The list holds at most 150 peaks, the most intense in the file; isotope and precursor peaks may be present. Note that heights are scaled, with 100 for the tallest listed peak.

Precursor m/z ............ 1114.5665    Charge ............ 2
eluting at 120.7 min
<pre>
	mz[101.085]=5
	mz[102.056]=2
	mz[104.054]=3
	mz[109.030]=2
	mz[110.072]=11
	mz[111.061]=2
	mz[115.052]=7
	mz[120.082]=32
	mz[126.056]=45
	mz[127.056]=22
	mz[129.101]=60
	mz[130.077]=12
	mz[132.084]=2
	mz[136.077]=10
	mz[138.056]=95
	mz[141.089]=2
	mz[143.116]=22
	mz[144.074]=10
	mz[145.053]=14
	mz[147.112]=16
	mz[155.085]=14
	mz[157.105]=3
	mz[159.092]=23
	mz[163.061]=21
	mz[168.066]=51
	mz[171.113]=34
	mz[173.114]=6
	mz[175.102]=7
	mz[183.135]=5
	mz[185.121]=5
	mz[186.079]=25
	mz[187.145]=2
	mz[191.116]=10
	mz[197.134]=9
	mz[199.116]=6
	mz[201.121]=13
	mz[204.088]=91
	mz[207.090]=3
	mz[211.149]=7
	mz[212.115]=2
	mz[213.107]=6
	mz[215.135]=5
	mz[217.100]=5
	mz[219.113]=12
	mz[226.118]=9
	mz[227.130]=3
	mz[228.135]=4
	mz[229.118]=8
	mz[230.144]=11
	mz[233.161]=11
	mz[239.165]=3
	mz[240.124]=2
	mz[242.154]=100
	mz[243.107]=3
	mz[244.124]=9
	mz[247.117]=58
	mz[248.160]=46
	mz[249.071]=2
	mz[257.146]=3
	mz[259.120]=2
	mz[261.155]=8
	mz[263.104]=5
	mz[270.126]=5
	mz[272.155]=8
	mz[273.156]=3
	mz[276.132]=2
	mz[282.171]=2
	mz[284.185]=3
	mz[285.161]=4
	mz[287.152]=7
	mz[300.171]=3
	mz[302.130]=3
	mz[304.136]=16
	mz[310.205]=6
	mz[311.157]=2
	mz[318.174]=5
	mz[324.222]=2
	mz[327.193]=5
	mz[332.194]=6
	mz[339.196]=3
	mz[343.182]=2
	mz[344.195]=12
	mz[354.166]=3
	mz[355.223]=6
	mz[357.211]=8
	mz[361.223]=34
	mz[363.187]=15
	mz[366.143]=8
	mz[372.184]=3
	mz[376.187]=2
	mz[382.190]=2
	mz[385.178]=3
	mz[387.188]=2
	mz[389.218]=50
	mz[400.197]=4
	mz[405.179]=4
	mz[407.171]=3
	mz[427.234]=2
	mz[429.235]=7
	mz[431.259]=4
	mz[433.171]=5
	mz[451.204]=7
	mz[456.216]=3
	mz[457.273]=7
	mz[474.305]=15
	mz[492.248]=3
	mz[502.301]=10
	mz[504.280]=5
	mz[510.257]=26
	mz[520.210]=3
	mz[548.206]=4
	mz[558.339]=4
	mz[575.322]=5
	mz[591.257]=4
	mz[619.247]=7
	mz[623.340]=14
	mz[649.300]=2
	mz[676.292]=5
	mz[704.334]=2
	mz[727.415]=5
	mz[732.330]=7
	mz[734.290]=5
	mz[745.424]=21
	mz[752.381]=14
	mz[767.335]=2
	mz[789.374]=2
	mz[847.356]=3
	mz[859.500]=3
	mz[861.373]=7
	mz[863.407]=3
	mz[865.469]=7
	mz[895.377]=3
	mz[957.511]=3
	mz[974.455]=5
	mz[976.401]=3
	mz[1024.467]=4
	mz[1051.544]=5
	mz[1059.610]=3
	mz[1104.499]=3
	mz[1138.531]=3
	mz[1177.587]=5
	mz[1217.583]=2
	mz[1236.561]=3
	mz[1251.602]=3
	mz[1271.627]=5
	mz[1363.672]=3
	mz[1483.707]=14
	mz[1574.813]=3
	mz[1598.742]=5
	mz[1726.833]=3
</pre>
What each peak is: Imm-E (102.06); Imm-F (120.08); y1-H2O (129.10); Imm-Y (136.08); a2 (143.12); y1 (147.11); Imm-W (159.09); b2 (171.11); y2 (248.16); internal-IAF (332.19); internal-IKD (357.21); a4 (361.22); y3 (363.19); internal-IFD (376.19); b4 (389.22); internal-GYW (407.17); internal-PDGY (433.17); a5 (474.31); y4-H2O (492.25); b5 (502.30); internal-FIKD (504.28); y4 (510.26); internal-PDGYW (619.25); y5 (623.34); b7-H2O (727.42); internal-PDGYWI (732.33); b7 (745.42); y6 (752.38); y7 (865.47); b9 (957.51); y8 (1051.54); b11 (1177.59); y10 (1271.63); b12 (1363.67); y12 (1483.71); y13 (1598.74); y14 (1726.83)
Top hit: GIAFIKDPDGYWIEIFDTK [high, 99%]
PTMs: none
Formula: C107H154N22O30
Explained intensity: 35%
Neutral mass: 2227.118 Da

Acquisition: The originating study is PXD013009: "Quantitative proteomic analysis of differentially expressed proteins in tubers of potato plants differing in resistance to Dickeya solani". Sample source (organism): Solanum tuberosum. Sample conditions: material: tuber tissue. Enzyme used for proteolysis: trypsin. The instrument in this experiment was Q Exactive.